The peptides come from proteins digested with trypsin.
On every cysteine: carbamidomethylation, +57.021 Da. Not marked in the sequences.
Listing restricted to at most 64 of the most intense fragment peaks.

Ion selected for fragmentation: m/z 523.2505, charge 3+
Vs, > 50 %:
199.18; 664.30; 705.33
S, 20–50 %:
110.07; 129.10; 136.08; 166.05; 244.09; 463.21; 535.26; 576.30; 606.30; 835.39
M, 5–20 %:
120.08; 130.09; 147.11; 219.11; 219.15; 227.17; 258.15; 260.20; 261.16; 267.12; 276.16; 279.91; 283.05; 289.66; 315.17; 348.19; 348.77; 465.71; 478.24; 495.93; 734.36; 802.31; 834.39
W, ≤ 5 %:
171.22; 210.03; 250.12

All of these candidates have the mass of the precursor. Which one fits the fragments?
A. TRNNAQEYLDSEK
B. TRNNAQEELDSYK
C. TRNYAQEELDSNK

Answer: C
For the b and y ions, the match counts are 2 for A, 1 for B and 9 for C.

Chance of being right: 99%
Ion assignments: 535.26 (b4+), 606.30 (b5+), 136.08 (imm Y), 576.30 (y5+), 463.21 (y4+), 129.10 (y1-H2O+), 834.39 (y7+), 147.11 (y1+), 348.19 (y3+), 130.09 (y1-NH3+), 734.36 (b6+), 261.16 (y2+)